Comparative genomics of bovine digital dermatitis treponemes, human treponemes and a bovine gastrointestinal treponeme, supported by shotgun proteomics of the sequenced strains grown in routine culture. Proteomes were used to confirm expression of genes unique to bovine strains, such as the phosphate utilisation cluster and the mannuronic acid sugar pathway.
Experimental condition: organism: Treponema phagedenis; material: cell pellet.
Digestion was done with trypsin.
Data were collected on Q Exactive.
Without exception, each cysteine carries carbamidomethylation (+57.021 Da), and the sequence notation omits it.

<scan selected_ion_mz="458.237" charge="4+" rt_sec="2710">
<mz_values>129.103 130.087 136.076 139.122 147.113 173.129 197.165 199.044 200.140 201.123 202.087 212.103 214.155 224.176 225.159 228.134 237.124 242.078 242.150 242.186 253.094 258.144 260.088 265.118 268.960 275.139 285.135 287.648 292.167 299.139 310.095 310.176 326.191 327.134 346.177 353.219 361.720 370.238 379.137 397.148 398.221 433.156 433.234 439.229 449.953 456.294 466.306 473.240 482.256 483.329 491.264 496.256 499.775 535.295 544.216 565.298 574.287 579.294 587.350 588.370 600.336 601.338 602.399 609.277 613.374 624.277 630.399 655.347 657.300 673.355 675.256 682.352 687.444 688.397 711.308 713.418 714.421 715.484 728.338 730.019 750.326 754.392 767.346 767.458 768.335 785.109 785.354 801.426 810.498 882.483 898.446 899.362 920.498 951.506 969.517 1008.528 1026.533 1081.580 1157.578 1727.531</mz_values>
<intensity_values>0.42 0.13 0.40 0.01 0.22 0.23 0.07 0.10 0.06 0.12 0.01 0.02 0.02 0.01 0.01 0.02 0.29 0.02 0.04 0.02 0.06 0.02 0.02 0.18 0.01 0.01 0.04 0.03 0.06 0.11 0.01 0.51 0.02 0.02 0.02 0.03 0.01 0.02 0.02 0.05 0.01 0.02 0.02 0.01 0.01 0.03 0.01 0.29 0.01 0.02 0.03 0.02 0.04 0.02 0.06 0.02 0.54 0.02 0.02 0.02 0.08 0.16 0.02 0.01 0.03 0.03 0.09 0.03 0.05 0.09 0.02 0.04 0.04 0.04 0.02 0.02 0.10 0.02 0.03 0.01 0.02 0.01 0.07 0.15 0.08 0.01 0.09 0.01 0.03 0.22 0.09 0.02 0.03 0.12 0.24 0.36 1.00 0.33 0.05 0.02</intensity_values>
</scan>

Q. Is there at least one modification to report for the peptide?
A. No.

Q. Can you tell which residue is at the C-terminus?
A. K (lysine).

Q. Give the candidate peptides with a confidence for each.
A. KIQLFHDSGMVTYYK
ID confidence: 0.99

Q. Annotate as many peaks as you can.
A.
129.103: y1-H2O
130.087: y1-NH3
136.076: Imm-Y
147.113: y1
173.129: internal VT-CO
201.123: internal VT
214.155: internal IQ-CO
224.176: b2-H2O
225.159: b2-NH3
237.124: y3²⁺
242.078: internal DSG-H2O
242.150: internal IQ
242.186: b2
253.094: internal HD
260.088: internal DSG
265.118: internal TY
285.135: internal FH
287.648: y4²⁺
292.167: y2-H2O
299.139: internal YY-CO
310.176: y2
327.134: internal YY
353.219: b3-NH3
397.148: internal HDSG
398.221: internal LFH
433.234: b7-NH3²⁺
466.306: b4-NH3
473.240: y3
483.329: b4
574.287: y4
579.294: b10²⁺
602.399: a5
613.374: b5-NH3
630.399: b5
655.347: y5-H2O
673.355: y5
767.458: b6
882.483: b7
951.506: b8-H2O
969.517: b8
1008.528: b9-H2O
1026.533: b9
1157.578: b10

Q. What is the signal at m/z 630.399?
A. It is b5 at m/z 630.399: the first 5 residues (KIQLF), charge 1+.